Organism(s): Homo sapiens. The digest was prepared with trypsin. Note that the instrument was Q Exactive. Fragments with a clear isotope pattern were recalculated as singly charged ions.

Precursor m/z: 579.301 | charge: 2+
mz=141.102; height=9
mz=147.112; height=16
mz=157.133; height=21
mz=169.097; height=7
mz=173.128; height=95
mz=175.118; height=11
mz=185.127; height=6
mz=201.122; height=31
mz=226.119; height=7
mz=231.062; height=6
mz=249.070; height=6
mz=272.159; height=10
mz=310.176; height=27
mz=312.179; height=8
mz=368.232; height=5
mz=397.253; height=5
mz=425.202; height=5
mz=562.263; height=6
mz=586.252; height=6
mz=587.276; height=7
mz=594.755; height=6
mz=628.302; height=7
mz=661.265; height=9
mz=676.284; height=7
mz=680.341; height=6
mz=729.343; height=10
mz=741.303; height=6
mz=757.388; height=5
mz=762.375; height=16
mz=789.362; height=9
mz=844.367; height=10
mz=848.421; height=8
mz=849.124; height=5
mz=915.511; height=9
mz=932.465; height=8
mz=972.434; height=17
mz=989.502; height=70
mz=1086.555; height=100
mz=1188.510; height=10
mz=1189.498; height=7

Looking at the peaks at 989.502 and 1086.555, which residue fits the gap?
The observed gap, 97.053, agrees with the residue mass of proline (P), 97.053.

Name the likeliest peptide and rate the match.
APGGLSLHDYK
Confidence: 0.99
Close rivals: none close

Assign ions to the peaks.
141.102 -> a2, 147.112 -> y1, 169.097 -> b2, 173.128 -> internal LS-CO, 201.122 -> internal LS, 226.119 -> b3, 310.176 -> y2, 425.202 -> y3, 562.263 -> y4, 762.375 -> y6, 848.421 -> b9, 989.502 -> y9, 1086.555 -> y10

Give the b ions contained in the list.
b2, b3 and b9.

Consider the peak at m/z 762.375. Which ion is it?
Peak m/z 762.375 -> y6: the last 6 residues (SLHDYK), charge 1+.

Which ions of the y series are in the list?
y1, y2, y3, y4, y6, y9 and y10.